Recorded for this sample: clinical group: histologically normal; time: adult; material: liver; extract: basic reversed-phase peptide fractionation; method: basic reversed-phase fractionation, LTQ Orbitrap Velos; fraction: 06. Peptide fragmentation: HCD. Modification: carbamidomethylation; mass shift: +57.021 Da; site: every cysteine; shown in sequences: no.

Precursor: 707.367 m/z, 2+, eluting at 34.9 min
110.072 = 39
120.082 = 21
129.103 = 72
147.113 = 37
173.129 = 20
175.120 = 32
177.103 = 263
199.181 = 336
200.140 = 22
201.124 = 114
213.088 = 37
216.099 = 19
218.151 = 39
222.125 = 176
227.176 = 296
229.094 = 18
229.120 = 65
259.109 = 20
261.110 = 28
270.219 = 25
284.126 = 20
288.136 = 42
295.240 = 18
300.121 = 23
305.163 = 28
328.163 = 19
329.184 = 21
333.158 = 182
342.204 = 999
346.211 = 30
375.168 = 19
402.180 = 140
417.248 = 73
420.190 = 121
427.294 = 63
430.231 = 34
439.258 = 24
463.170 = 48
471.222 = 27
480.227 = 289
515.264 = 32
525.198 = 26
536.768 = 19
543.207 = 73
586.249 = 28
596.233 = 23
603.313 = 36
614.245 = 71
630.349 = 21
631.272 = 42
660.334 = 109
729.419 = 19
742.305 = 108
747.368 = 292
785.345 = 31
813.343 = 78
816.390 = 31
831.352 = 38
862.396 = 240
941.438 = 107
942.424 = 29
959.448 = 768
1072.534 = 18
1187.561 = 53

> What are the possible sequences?
#1 LLDLPN[Deamidated]SGGEAQAK, 99%

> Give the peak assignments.
y1-18 (129.10); y1 (147.11); a2 (199.18); y2-18 (200.14); y2-17 (201.12); internal PN[Deamidated] (213.09); y2 (218.15); b2 (227.18); internal LD (229.12); internal PN[Deamidated]S (300.12); y3-17 (329.18); b3 (342.20); y3 (346.21); y4 (417.25); internal LDLP (439.26); y10-18^2 (471.22); y10^2 (480.23); y11^2 (536.77); internal PN[Deamidated]SGGE (543.21); y6 (603.31); y7 (660.33); y8 (747.37); y9 (862.40); y10-18 (941.44); y10-17 (942.42); y10 (959.45); y11 (1072.53); y12 (1187.56)

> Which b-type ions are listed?
b2 and b3.

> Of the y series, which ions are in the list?
y1, y2, y3, y4, y6, y7, y8, y9, y10, y11 and y12.

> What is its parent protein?
3-hydroxyacyl-CoA dehydrogenase type-2 (HSD17B10, Q99714), residues 39 to 52.

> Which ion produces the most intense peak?
At m/z 342.204 the ion is b3, which denotes the first 3 residues (LLD), charge 1+.